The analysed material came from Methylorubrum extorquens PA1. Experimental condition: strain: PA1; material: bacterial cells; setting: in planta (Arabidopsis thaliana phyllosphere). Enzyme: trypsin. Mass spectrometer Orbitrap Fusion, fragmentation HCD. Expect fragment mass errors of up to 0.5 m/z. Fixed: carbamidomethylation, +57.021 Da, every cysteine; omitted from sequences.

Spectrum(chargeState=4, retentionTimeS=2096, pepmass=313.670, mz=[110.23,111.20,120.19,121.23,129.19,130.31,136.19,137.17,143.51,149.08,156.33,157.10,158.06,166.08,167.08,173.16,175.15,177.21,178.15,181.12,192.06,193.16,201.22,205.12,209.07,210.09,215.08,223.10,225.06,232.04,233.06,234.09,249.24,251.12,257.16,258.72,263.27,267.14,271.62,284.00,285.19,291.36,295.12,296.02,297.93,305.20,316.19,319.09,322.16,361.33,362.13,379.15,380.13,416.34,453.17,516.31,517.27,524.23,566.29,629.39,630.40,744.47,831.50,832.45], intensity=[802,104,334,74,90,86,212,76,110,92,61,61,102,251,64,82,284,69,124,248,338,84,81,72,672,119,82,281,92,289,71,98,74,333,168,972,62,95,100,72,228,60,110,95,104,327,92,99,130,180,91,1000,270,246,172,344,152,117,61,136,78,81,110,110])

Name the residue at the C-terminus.
R = arginine.

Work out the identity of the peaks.
110.23 Imm-H; 120.19 Imm-F; 175.15 y1; 232.04 y2; 258.72 y4++; 379.15 y3; 380.13 y3 M+1; 416.34 y7++; 516.31 y4; 517.27 y4 M+1; 629.39 y5; 744.47 y6; 831.50 y7

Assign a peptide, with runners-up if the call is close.
VAHISDLHFGR (0.99)

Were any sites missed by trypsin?
Zero.

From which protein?
Metallophosphoesterase (KEC54_25465, A0AAX3WGL6), residues 4 to 14; the same sequence is also encoded elsewhere (other genes: 1).

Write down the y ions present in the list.
y1, y2, y3, y4, y5, y6 and y7.